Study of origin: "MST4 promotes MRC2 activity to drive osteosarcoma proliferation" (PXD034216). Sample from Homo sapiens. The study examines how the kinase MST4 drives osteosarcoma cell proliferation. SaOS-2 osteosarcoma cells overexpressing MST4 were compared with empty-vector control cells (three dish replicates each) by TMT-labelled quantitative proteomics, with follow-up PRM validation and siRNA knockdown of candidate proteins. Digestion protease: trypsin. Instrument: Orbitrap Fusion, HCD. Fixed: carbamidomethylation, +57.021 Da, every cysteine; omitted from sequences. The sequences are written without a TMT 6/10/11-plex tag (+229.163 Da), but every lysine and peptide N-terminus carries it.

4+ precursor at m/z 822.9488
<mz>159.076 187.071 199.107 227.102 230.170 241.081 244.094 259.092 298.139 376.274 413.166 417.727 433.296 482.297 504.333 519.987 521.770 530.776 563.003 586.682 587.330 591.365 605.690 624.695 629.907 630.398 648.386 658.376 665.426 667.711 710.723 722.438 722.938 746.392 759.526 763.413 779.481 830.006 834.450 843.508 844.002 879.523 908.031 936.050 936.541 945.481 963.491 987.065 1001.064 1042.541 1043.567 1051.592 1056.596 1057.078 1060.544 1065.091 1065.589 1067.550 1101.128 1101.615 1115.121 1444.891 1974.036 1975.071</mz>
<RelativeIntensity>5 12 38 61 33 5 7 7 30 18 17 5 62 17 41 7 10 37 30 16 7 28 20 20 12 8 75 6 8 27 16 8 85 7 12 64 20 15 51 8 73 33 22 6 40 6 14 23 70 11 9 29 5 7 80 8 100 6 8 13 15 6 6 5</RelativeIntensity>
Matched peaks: y1+ +K = 376.274 | y2+ +G = 433.296 | y3+ +A = 504.333 | y4+ +S = 591.365 | y5+ +G = 648.386 | y6+ +N[Deamidated] = 763.413 | y7+ +A = 834.450 | y7++ = 417.727 | y8+ +E = 963.491 | y9+ +P = 1060.544 | y9++ = 530.776 | b5++ = 629.907 | b6++ +A = 665.426 | b7++ +D = 722.938 | b7+++ = 482.297 | b8++ +L = 779.481 | b8+++ = 519.987 | b9++ +E = 844.002 | b9+++ = 563.003 | b10++ +A = 879.523 | b10+++ = 586.682 | b11++ +G = 908.031 | b11+++ = 605.690 | b12++ +G = 936.541 | b12+++ = 624.695 | b13++ +E = 1001.064 | b13+++ = 667.711 | b14++ +E = 1065.589 | b14+++ = 710.723 | b15++ +V = 1115.121 | y6-NH3+ = 746.392 | y8-H2O+ = 945.481 | y9-H2O+ = 1042.541 | y9-H2O++ = 521.770 | b14-NH3++ = 1057.078 | internal SA = 159.076 | internal AD = 187.071 | internal PE-CO = 199.107 | internal PE = 227.102 | internal EE-H2O = 241.081 | internal GGE = 244.094 | internal EE = 259.092 | internal PEA = 298.139 | internal PEAN[Deamidated] = 413.166 | whole tag = 230.170
Match: KKGQEADLEAGGEEVPEAN[Deamidated]GSAGK - secure
Calculated monoisotopic mass: 3287.7657 Da; Error: +0.1 ppm; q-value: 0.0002; Source protein: Cell growth-regulating nucleolar protein (LYAR, Q9NX58); Position in protein: 224-247; Species: Homo sapiens